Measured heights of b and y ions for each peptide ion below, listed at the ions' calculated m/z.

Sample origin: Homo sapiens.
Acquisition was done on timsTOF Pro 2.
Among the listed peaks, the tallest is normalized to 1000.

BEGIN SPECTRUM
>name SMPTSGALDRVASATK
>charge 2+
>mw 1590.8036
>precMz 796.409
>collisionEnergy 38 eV
[319.20, 495] y3
[406.23, 1000] y4
[477.27, 565] y5
[632.27, 252] b7
[732.44, 919] y7
[860.38, 687] b9
[1016.48, 798] b10
[1088.61, 727] y11
[1344.66, 586] b14
[1373.74, 748] y14
END SPECTRUM

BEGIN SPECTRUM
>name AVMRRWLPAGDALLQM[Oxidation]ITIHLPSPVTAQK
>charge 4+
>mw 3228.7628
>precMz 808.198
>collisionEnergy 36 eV
[275.17, 909] y2
[414.23, 634] y8++
[447.26, 753] y4
[546.32, 648] y5
[595.85, 930] y11++
[646.37, 578] y12++
[730.41, 479] y7
[775.93, 852] b14++
[776.43, 810] y14++
[827.46, 591] y8
[839.96, 782] b15++
[840.46, 556] y15++
[913.48, 176] b16++
[940.55, 1000] y9
[953.55, 204] y17++
[989.06, 761] y18++
[1077.09, 895] b19++
[1077.61, 542] y10
[1145.62, 359] b20++
[1190.69, 253] y11
END SPECTRUM

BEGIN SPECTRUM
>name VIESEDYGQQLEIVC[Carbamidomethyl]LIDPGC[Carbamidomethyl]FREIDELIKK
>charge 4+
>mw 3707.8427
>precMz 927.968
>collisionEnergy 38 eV
[342.20, 447] b3
[388.29, 735] y3
[429.23, 494] b4
[558.28, 241] b5
[673.30, 171] b6
[745.45, 453] y6
[754.40, 294] y12++
[802.93, 359] y13++
[836.37, 171] b7
[860.44, 523] y14++
[893.39, 488] b8
[916.98, 371] y15++
[973.52, 1000] y16++
[1021.45, 600] b9
[1053.54, 824] y17++
[1103.07, 577] y18++
[1149.51, 153] b10
[1159.62, 676] y19++
[1224.14, 335] y20++
[1262.59, 306] b11
[1280.68, 382] y21++
[1391.63, 541] b12
[1437.25, 406] y24++
[1504.72, 124] b13
[1603.79, 53] b14
END SPECTRUM

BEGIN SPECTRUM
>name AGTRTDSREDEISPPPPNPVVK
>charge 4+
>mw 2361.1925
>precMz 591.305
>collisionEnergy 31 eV
[442.30, 798] y4
[472.78, 664] y9++
[609.77, 492] b11++
[653.40, 589] y6
[666.31, 903] b12++
[689.32, 970] b7
[709.83, 1000] b13++
[750.45, 657] y7
[847.50, 657] y8
[944.56, 231] y9
END SPECTRUM

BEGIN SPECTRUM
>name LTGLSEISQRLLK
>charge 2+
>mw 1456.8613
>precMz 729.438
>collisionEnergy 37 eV
[272.16, 1000] b3
[385.24, 883] b4
[472.28, 572] b5
[529.38, 883] y4
[601.32, 441] b6
[657.44, 469] y5
[714.40, 503] b7
[744.47, 634] y6
[857.56, 448] y7
[986.60, 717] y8
[1073.63, 965] y9
[1186.72, 517] y10
[1198.68, 179] b11
[1243.74, 531] y11
[1311.76, 193] b12
END SPECTRUM

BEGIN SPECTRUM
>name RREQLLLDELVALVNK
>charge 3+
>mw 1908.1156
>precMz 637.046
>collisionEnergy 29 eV
[261.16, 423] y2
[512.80, 321] b8++
[544.35, 391] y5
[577.32, 423] b9++
[633.86, 846] b10++
[643.41, 692] y6
[718.91, 1000] b12++
[775.46, 673] b13++
[798.96, 410] y14++
[824.99, 609] b14++
[882.01, 628] b15++
END SPECTRUM

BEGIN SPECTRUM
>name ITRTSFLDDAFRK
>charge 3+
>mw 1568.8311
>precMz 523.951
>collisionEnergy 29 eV
[215.14, 222] b2
[261.16, 109] y4++
[303.21, 141] y2
[318.68, 302] y5++
[371.24, 238] b3
[376.19, 314] y6++
[410.24, 219] b7++
[432.73, 277] y7++
[450.28, 169] y3
[467.75, 243] b8++
[506.27, 236] y8++
[521.32, 206] y4
[525.27, 305] b9++
[559.32, 173] b5
[636.35, 924] y5
[678.36, 192] y11++
[706.39, 806] b6
[712.37, 236] b12++
[728.88, 485] y12++
[751.37, 1000] y6
[819.47, 215] b7
[864.46, 397] y7
[934.50, 164] b8
[1011.53, 76] y8
[1049.53, 162] b9
[1120.56, 109] b10
END SPECTRUM

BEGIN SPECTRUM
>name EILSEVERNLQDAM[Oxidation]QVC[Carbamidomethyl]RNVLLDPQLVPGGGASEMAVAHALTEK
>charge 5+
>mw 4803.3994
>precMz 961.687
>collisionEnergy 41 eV
[356.22, 344] b3
[561.32, 290] y5
[572.29, 245] b5
[600.31, 245] y11++
[698.38, 190] y6
[736.36, 338] y15++
[764.87, 426] y16++
[769.42, 287] y7
[800.40, 27] b7
[813.40, 1000] y17++
[862.94, 272] y18++
[868.49, 154] y8
[919.48, 408] y19++
[939.53, 184] y9
[956.50, 296] b8
[983.51, 190] y20++
[1032.03, 227] y21++
[1070.55, 60] b9
[1089.55, 332] y22++
[1183.63, 145] b10
[1201.08, 287] b20++
[1257.63, 293] b21++
[1314.17, 308] b22++
[1371.68, 323] b23++
[1484.24, 239] b25++
[1590.31, 175] b27++
[1625.80, 97] y17
END SPECTRUM

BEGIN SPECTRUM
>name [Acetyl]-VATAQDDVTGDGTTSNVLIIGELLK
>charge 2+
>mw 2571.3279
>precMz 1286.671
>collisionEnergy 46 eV
[260.20, 310] y2
[373.28, 235] y3
[502.32, 139] y4
[559.34, 1000] y5
[672.43, 355] y6
[785.51, 513] y7
[842.39, 264] b8
[898.60, 216] y8
[943.44, 397] b9
[997.67, 264] y9
[1000.46, 110] b10
[1111.71, 123] y10
[1115.49, 248] b11
[1172.51, 203] b12
[1198.74, 335] y11
[1273.55, 106] b13
[1299.79, 290] y12
[1374.60, 139] b14
[1400.84, 184] y13
[1457.86, 142] y14
[1461.63, 129] b15
[1629.91, 165] y16
[1674.75, 142] b17
END SPECTRUM